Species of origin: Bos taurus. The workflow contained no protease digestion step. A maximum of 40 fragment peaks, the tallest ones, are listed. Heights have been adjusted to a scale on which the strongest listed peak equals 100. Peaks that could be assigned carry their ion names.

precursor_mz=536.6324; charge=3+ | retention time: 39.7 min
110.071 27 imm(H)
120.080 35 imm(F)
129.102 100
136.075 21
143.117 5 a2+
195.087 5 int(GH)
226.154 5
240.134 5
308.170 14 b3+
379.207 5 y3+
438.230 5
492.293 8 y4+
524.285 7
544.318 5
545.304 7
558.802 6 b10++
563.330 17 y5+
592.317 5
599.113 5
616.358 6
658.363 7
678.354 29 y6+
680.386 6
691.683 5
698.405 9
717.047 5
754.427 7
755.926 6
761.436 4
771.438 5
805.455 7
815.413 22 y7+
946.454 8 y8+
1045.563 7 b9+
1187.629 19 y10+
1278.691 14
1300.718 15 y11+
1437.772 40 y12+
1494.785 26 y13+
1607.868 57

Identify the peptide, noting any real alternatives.
LGHLKIMHDAIGFR
Probability correct: 0.99
Could also be: none found

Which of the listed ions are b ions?
b3, b9 and b10.

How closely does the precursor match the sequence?
From the calculated m/z, 536.6328, an error of -0.8 ppm follows.

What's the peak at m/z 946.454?
m/z 946.454 is y8+: the last 8 residues (MHDAIGFR), charge 1+.